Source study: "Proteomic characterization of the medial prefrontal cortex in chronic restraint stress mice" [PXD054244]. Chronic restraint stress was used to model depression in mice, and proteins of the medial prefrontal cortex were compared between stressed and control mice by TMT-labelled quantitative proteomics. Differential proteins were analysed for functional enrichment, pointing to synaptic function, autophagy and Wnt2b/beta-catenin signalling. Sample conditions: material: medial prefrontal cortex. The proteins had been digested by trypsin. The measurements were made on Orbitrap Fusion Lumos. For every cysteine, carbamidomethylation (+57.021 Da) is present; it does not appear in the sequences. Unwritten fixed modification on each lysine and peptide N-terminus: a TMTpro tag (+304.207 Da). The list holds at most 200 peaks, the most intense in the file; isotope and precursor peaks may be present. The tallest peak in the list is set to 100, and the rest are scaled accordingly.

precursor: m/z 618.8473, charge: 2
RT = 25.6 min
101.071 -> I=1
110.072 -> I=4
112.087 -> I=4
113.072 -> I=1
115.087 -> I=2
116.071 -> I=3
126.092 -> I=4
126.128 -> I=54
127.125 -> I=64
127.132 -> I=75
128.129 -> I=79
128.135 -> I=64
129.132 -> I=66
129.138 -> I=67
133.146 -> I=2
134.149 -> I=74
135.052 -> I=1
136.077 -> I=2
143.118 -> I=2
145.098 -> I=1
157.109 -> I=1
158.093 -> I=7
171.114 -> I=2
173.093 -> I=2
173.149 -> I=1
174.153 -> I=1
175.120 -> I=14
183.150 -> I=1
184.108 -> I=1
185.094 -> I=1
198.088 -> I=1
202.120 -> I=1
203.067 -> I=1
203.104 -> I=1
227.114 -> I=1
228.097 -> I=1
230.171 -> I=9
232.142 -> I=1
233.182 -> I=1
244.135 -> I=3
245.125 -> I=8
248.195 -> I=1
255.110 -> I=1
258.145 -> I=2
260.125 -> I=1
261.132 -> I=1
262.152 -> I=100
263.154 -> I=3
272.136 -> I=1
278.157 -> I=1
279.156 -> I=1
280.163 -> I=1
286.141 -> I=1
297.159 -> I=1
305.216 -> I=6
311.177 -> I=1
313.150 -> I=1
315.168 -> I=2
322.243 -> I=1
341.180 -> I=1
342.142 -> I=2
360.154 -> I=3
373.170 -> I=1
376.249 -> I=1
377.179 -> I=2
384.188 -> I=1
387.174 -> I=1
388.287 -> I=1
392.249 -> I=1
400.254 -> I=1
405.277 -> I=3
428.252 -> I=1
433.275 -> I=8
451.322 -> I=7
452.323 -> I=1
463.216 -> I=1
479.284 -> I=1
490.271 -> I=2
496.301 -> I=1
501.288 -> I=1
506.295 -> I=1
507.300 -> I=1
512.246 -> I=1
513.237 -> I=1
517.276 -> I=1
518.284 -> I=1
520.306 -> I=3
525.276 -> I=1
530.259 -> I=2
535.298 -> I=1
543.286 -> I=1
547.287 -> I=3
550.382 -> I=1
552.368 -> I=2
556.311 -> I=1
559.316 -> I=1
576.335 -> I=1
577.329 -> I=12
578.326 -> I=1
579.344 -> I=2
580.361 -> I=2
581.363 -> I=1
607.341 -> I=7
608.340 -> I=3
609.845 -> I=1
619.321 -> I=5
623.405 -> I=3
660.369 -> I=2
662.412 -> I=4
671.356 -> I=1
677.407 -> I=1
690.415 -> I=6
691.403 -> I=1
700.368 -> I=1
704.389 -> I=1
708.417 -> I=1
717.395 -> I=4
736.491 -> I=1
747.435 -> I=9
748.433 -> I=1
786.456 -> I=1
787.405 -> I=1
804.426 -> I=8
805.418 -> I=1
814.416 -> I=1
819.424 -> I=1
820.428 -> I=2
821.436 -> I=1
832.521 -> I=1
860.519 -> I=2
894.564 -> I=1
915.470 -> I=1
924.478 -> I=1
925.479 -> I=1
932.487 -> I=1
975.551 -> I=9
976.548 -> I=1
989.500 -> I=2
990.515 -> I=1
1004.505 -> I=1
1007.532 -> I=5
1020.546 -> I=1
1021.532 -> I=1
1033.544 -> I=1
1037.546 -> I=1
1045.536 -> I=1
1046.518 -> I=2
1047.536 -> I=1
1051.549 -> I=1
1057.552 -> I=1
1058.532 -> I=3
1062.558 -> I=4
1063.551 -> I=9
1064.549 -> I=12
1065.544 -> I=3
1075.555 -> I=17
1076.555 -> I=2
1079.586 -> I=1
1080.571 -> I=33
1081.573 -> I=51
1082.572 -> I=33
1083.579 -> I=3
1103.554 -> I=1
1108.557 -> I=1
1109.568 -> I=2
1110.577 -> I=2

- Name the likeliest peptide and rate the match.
  QSGIGLDSR
Confidence: very high
Other contenders: none

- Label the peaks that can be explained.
  101.07 = imm. Q | 112.09 = imm. R-NH3 | 126.13 = tag reporter | 127.13 = tag reporter | 127.13 = tag reporter | 128.13 = tag reporter | 128.14 = tag reporter | 129.13 = tag reporter | 129.14 = tag reporter | 133.15 = tag reporter | 134.15 = tag reporter | 143.12 = int(GI-CO) | 157.11 = y1-H2O | 158.09 = y1-NH3 | 171.11 = int(GI) | 175.12 = y1 | 203.07 = int(DS) | 245.13 = y2-NH3 | 258.15 = int(SGI) | 262.15 = y2 | 263.15 = y2 M+1 | 286.14 = int(GLD) | 305.22 = whole tag | 315.17 = int(SGIG) | 360.15 = y3-NH3 | 373.17 = int(GLDS) | 377.18 = y3 | 405.28 = a1 | 433.28 = b1 | 490.27 = y4 | 520.31 = b2 | 530.26 = y5-NH3 | 547.29 = y5 | 559.32 = b3-H2O | 577.33 = b3 | 609.85 = parent-H2O++ | 660.37 = y6 | 690.42 = b4 | 700.37 = y7-NH3 | 717.40 = y7 | 747.44 = b5 | 748.43 = b5 M+1 | 787.41 = y8-NH3 | 804.43 = y8 | 832.52 = a6 | 860.52 = b6 | 975.55 = b7 | 976.55 = b7 M+1 | 1045.54 = b8-NH3